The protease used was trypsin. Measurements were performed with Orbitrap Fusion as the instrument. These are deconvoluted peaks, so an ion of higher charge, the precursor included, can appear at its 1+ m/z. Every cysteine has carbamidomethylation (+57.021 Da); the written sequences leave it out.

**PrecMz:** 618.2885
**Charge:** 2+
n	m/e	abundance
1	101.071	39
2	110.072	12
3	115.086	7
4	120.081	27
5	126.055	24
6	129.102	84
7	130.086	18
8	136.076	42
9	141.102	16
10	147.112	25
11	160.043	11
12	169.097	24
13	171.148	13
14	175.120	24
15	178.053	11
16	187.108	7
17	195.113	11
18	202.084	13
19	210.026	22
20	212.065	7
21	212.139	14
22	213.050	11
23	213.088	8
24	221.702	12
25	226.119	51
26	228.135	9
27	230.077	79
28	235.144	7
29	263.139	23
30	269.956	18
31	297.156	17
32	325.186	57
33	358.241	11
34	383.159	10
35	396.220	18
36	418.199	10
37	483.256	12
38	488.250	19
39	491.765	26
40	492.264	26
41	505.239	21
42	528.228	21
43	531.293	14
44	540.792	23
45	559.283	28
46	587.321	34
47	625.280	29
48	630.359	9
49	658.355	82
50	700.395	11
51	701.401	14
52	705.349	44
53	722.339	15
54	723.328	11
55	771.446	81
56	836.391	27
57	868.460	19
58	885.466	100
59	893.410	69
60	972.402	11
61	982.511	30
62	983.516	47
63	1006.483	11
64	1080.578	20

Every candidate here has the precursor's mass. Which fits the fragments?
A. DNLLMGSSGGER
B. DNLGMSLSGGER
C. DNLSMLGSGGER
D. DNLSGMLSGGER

Best fit: B
The number of matched b and y ions is 6 for A, 8 for B, 6 for C and 6 for D.

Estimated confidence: 99%
Matched peaks: y1 +R (175.120), y4 +GGE (418.199), y5 +S (505.239), y7 +SL (705.349), y8 +M (836.391), y9 +G (893.410), y10 +L (1006.483), b2 +DN (230.077), b2-H2O (212.065), b2-NH3 (213.050), b4-NH3 (383.159), a2 (202.084)